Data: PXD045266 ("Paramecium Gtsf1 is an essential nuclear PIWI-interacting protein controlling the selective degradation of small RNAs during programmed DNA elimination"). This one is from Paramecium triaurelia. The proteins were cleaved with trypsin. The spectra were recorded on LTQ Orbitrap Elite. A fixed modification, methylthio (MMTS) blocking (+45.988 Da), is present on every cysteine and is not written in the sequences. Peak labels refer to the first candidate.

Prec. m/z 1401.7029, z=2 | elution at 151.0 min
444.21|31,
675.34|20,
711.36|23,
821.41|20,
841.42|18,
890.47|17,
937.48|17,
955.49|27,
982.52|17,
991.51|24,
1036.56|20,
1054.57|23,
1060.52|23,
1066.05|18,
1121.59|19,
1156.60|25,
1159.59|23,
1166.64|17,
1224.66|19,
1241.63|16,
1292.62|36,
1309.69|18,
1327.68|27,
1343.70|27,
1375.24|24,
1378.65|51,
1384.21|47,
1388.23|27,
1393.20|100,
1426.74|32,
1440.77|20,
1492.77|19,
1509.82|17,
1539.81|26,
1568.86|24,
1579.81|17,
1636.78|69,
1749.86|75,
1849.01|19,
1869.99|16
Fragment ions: 890.47 -> y8 | 991.51 -> y9 +T | 1292.62 -> y12 +GN[Deamidated]E | 1636.78 -> y16 | 1749.86 -> y17 +L | 841.42 -> b8 | 937.48 -> b9-NH3 | 1393.20 -> precursor-NH3^2
Matches:
1. LIQEADNGLVLGSLSGN[Deamidated]ETNQDTATLK (30%)
Measured neutral mass: 2801.391 Da